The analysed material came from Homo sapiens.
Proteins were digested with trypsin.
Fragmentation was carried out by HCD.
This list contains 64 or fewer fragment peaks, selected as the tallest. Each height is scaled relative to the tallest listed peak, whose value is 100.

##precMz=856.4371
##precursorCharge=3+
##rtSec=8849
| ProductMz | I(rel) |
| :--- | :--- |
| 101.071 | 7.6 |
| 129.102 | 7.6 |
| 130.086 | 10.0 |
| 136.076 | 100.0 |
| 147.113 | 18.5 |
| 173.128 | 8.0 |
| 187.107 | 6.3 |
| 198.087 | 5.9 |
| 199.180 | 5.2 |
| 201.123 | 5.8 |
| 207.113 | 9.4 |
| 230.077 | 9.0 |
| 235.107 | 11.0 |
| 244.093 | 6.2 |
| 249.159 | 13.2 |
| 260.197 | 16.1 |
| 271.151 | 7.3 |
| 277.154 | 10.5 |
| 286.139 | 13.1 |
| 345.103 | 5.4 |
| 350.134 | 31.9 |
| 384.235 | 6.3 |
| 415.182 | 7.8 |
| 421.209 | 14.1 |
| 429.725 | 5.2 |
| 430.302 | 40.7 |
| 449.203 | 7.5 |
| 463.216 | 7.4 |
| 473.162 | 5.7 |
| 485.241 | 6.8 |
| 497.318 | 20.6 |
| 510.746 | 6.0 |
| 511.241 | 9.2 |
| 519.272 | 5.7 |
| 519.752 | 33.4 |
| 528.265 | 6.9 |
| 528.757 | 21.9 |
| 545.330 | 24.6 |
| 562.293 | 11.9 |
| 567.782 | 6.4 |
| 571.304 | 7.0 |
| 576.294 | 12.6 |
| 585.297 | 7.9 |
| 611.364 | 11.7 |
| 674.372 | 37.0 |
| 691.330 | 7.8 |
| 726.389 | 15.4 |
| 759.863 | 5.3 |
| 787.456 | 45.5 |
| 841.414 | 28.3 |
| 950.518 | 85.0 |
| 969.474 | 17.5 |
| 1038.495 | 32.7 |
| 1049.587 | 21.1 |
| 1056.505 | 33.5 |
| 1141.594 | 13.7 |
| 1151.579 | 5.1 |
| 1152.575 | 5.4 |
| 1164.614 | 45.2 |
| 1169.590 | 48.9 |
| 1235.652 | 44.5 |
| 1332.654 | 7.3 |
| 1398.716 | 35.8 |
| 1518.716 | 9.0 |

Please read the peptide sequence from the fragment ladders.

A precursor at m/z 856.4371 with charge 3+ means a neutral mass of 2566.289 Da.

y ions: C-terminus first, starting mass water plus a proton (19.018):
y1 147.113: +128.095 = K
y2 260.197: +113.084 = L/I
y4 430.302: +170.105 = a gap that could be A + V, or G + L/I
y5 545.330: +115.028 = D
y6 674.372: +129.042 = E
y7 787.456: +113.084 = L/I
y8 950.518: +163.062 = Y
y9 1049.587: +99.069 = V
y10 1164.614: +115.027 = D
y11 1235.652: +71.038 = A
y12 1398.716: +163.064 = Y
MH+ - last y ion: 1168.58 = an unread stretch

b-ion series, N-terminus onward, starting at 1.007 (a proton):
b ion 271.151: +270.144 = a gap that could be N + R
b ion 384.235: +113.084 = L/I
b ion 497.318: +113.083 = L/I
b ion 611.364: +114.046 = N
b ion 726.389: +115.025 = D
b ion 841.414: +115.025 = D
b ion 969.474: +128.060 = Q
b ion 1056.505: +87.031 = S
b ion 1169.590: +113.085 = L/I
b ion 1332.654: +163.064 = Y
b ion 1518.716: +186.062 = a gap that could be W, or A + D, or E + G

Combined: {270.144}LLNDDQSLYADVYLED{170.105}LK. These steps give only the mass of each gap. Leu and Ile weigh the same, so both are written L.

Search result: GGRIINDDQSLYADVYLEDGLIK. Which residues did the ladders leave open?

GGR accounts for the 270.144 gap (calc. 270.144).
GL accounts for the 170.105 gap (calc. 170.106).
Total: 2566.291 Da calculated, 2566.289 Da from the precursor.

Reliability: high
Peak assignments:
immonium Q 101.071
y1-H2O 129.102
y1-NH3 130.086
immonium Y 136.076
y1 147.113
SL-CO internal 173.128
SL internal 201.123
YA-CO internal 207.113
ND internal 230.077
YA internal 235.107
DQ internal 244.093
LY-CO internal 249.159
y2 260.197
b3 271.151
LY internal 277.154
ADV internal 286.139
NDD internal 345.103
YAD internal 350.134
b4 384.235
LEDG internal 415.182
b8^2 421.209
y4 430.302
YADV internal 449.203
LYAD internal 463.216
NDDQ internal 473.162
b9^2 485.241
b5 497.318
b10-H2O^2 519.752
b10^2 528.757
y5 545.330
b11-H2O^2 576.294
b11^2 585.297
b6 611.364
y6 674.372
b7 726.389
b14^2 759.863
y7 787.456
b8 841.414
y8 950.518
b9 969.474
b10-H2O 1038.495
y9 1049.587
b10 1056.505
a11 1141.594
b11-H2O 1151.579
b11-H2O isotope 1152.575
y10 1164.614
b11 1169.590
y11 1235.652
b12 1332.654
y12 1398.716
b14 1518.716